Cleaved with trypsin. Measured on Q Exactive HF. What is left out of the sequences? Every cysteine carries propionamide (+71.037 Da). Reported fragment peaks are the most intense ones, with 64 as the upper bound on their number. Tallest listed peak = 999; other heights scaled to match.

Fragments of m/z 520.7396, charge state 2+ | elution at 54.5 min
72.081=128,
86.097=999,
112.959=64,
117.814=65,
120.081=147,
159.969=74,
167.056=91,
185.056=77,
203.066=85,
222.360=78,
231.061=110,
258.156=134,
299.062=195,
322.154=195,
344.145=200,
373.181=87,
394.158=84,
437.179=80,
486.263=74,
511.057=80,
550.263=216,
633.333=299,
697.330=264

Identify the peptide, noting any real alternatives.
1. DDIFLDM[Oxidation]R [0.99]

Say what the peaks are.
* 322.154 = y2
* 437.179 = y3
* 550.263 = y4
* 697.330 = y5
* 231.061 = b2
* 344.145 = b3
* 258.156 = y2-64
* 373.181 = y3-64
* 486.263 = y4-64
* 633.333 = y5-64
* 203.066 = a2
* 86.097 = L/I immonium
* 120.081 = F immonium

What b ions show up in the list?
b2 and b3.